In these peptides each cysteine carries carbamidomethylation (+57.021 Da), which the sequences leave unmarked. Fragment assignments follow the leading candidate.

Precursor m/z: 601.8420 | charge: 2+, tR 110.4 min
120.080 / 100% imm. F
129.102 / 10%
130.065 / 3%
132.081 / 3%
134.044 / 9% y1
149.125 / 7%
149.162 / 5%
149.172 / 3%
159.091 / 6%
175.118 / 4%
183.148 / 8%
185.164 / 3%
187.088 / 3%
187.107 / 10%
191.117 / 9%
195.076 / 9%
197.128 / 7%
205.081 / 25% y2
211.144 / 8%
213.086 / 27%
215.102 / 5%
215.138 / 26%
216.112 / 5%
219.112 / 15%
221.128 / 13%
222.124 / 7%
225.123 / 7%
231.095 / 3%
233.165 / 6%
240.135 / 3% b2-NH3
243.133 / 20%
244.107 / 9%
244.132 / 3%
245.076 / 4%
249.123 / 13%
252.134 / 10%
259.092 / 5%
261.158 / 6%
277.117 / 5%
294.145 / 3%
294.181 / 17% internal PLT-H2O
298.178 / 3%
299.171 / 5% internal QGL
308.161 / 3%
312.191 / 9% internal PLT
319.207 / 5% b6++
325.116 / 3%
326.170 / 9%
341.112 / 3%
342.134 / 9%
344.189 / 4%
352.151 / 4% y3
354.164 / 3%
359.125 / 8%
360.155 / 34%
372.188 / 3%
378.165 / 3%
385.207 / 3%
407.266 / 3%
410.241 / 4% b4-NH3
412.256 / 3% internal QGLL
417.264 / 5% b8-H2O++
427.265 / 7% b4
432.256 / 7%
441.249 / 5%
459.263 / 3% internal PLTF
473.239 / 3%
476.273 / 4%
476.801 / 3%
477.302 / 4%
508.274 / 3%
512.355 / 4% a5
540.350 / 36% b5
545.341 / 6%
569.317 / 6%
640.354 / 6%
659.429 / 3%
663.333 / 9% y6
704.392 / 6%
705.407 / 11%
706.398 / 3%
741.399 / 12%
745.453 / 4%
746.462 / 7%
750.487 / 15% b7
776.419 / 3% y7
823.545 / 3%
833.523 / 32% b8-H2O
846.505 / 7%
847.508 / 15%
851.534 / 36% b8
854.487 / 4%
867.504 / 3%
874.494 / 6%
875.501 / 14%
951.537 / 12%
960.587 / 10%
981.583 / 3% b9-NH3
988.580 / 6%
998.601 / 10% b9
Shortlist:
* KQGLLPLTFAD (almost certain, 99%)
Mods: none
Molecular formula: C56H91N13O16
Calculated monoisotopic mass: 1201.6707 Da
Bond coverage: 7 of 10
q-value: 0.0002
Protein match: Aconitate hydratase, mitochondrial (ACO2, Q99798)
Residues: 701-711
Protein's organism: Homo sapiens
Measured neutral mass: 1201.669 Da
Termini: one end was not made by the enzyme

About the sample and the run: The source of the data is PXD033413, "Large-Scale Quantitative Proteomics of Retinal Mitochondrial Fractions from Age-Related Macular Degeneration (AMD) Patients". Sample source (organism): Homo sapiens. The sample: material: retinal pigment epithelium, organelle-enriched fraction; clinical group: early AMD (Minnesota Grading System stage 2). Enzymatic digestion was performed using trypsin. Acquisition instrument: Orbitrap Fusion Lumos.